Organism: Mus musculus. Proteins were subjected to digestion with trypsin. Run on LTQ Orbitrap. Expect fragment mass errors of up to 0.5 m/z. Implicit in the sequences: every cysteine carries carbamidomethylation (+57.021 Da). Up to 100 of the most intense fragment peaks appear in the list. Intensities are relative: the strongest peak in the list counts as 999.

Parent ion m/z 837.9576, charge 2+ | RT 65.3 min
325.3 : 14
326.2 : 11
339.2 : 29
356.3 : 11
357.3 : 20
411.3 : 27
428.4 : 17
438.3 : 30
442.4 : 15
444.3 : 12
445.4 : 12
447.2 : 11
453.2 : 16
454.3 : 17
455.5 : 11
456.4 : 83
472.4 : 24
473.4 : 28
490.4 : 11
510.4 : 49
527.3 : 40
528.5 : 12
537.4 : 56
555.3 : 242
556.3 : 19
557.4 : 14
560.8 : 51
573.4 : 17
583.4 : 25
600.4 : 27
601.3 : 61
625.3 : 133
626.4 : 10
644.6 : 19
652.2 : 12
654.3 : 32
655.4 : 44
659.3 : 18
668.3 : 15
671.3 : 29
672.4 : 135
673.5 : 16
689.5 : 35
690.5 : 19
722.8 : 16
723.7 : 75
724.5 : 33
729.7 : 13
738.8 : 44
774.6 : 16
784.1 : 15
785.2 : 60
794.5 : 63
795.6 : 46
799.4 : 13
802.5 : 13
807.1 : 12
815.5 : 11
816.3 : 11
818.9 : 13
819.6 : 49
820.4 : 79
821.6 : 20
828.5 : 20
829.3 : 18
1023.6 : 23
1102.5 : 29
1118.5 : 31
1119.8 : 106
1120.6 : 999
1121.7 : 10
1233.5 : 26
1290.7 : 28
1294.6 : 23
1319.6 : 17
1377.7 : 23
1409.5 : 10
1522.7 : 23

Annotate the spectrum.
1023.6 (y9+), 1120.6 (y10+), 560.8 (y10++), 1233.5 (y11+), 1290.7 (y12+), 1377.7 (y13+), 689.5 (y13++), 738.8 (y14++), 555.3 (b6+), 1294.6 (b13+), 1522.7 (b15+), 1102.5 (y10-H2O+), 537.4 (b6-H2O+), 357.3 (a4+), 527.3 (a6+), 556.3 (b6+ isotope), 1121.7 (y10+ isotope)

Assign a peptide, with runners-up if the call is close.
1. VVVSGLPPSGSWQDLK[Label:13C(6)], 0.99